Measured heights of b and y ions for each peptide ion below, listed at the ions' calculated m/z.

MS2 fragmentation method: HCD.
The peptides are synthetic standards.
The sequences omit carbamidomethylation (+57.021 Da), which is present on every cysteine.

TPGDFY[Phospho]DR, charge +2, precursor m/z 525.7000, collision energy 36
949.345 9.0 <y7>
852.292 100.0 <y6>
795.271 29.0 <y5>
680.244 45.0 <y4>
533.176 16.0 <y3>
475.176 55.0 <y7++>
371.156 3.0 <b4>
340.626 2.0 <y4++>
290.146 5.0 <y2>
256.129 2.0 <b3>
199.108 8.0 <b2>
175.119 23.0 <y1>

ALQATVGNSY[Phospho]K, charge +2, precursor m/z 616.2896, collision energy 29
1047.451 8.0 <y9>
919.392 87.0 <y8>
848.355 72.0 <y7>
747.307 50.0 <y6>
648.239 100.0 <y5>
591.217 12.0 <y4>
580.771 3.0 <y10++>
524.229 12.0 <y9++>
485.272 5.0 <b5>
477.174 14.0 <y3>
424.681 3.0 <y7++>
390.142 9.0 <y2>
384.224 13.0 <b4>
374.157 3.0 <y6++>
313.187 41.0 <b3>
185.128 27.0 <b2>
147.113 5.0 <y1>

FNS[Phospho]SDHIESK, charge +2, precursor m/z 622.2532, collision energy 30
1096.431 7.0 <y9>
1010.362 28.0 <b8>
982.388 34.0 <y8>
881.319 11.0 <b7>
815.389 30.0 <y7>
768.235 12.0 <b6>
728.357 13.0 <y6>
631.176 8.0 <b5>
548.719 30.0 <y9++>
491.698 12.0 <y8++>
476.271 23.0 <y4>
429.117 8.0 <b3>
408.198 3.0 <y7++>
363.187 39.0 <y3>
262.119 40.0 <b2>
234.145 100.0 <y2>
147.113 21.0 <y1>